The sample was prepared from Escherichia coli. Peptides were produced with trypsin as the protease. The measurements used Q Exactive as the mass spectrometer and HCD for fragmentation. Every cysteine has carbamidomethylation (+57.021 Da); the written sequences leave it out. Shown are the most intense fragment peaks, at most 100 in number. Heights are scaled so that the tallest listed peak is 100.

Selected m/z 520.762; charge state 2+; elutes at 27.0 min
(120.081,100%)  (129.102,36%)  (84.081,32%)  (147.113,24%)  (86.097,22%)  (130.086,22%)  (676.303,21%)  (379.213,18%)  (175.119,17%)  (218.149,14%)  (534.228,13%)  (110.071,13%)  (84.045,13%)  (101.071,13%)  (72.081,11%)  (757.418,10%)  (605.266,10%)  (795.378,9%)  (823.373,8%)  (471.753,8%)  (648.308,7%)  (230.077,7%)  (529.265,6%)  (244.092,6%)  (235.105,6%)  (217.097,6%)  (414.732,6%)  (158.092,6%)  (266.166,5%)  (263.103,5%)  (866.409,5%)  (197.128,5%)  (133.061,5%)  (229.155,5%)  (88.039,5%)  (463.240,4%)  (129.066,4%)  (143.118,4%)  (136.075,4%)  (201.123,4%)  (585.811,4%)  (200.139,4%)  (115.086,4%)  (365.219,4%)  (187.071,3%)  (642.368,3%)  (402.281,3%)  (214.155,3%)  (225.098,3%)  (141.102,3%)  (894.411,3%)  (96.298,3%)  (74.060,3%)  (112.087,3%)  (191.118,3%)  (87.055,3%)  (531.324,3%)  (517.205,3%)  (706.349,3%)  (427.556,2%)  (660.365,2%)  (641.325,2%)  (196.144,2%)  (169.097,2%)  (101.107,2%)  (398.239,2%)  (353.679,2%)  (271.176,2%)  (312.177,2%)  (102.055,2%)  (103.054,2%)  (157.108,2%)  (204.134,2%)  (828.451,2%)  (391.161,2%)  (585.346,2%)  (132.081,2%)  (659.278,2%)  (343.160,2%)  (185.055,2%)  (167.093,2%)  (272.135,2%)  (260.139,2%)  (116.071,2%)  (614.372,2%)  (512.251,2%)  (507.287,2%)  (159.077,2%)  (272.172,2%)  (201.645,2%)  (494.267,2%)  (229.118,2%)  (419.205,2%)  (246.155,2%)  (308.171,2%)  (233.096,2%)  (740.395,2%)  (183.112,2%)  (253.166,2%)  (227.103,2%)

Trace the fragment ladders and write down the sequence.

The precursor appears at m/z 520.762 with charge 2+; its neutral mass is 1039.509 Da.

From a start of water plus a proton (19.018), the y ions read from the C-terminal end:
y1 147.113: +128.095 = K
y2 218.149: +71.036 = A
y3 365.219: +147.070 = F
y5 507.287: +142.068 = a gap consistent with A + A
How far from the last y ion to MH+? 533.23 = an unresolved gap

Stepping through the b ions from the N-terminus, beginning from a proton (1.007):
b2 272.135: +271.128 = maybe D + R; order not shown
b3 419.205: +147.070 = F
b4 534.228: +115.023 = D
b5 605.266: +71.038 = A
b6 676.303: +71.037 = A
b7 823.373: +147.070 = F
b8 894.411: +71.038 = A
The last b ion falls 128.10 short of MH+ minus water, which corresponds to K

Combined: <gap 271.128>FDAAFAK. These steps give only the mass of each gap.

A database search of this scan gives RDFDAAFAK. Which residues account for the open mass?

271.128 Da is RD, whose residues add up to 271.128.
Whole peptide: calculated 1039.509 Da, measured 1039.509.

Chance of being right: 0.99
Explained peaks: y1 at 147.113; y2 at 218.149; y3 at 365.219; y5 at 507.287; b2 at 272.135; b3 at 419.205; b4 at 534.228; b5 at 605.266; b6 at 676.303; b7 at 823.373; b8 at 894.411; y1-H2O at 129.102; y1-NH3 at 130.086; y2-H2O at 200.139; y2-NH3 at 201.123; y8-H2O at 866.409; b4-NH3 at 517.205; b6-NH3 at 659.278; a6 at 648.308; a7 at 795.378; precursor-NH3(2+) at 512.251; immonium K-NH3 at 84.081; immonium D at 88.039; immonium K at 101.107; immonium R-NH3 at 112.087; immonium F at 120.081